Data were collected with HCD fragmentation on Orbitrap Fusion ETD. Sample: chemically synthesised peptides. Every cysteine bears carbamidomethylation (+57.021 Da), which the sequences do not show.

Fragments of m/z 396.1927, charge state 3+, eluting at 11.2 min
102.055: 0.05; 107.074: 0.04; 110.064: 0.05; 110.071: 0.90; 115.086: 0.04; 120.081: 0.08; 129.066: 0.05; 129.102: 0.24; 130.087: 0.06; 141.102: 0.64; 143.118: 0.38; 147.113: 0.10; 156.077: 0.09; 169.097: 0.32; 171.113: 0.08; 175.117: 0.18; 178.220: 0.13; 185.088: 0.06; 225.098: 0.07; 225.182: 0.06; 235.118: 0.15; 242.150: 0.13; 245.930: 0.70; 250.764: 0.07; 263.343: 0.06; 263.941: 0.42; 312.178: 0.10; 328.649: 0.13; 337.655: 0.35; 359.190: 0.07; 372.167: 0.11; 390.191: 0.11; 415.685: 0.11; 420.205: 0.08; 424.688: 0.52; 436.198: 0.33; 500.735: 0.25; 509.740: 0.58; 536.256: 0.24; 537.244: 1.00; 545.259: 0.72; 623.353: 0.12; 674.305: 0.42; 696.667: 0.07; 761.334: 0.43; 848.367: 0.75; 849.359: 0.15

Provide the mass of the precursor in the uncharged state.
The calculation (m/z − 1.00728) × 3 returns 1185.556 Da.

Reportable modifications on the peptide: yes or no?
No modification to report.

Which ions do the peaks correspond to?
mz,ion
175.12,y1 +R
436.20,y3 +CT
537.24,y4 +T
674.31,y5 +H
337.66,y5(2+)
761.33,y6 +S
848.37,y7 +S
424.69,y7(2+)
509.74,y9(2+) +GL
545.26,y10(2+) +A
169.10,b2 +PA
328.65,y5-H2O(2+)
372.17,y6-H2O(2+)
415.69,y7-H2O(2+)
500.74,y9-H2O(2+)
536.26,y10-H2O(2+)
141.10,a2
390.19,prec-H2O(3+)
129.07,int. AG
143.12,int. GL-CO
171.11,int. GL
225.10,int. SH
242.15,int. AGL
110.07,immonium H
849.36,y7 isotope

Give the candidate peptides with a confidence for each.
PAGLSSHTCTR (99%)

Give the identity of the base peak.
mz=537.244; ion=y4; description=the last 4 residues (TCTR), charge 1+

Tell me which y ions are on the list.
y1, y3, y4, y5, y6, y7, y9 and y10.

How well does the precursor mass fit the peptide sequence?
Against the calculated m/z of 396.1926, the error is +0.2 ppm.

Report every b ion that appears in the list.
b2.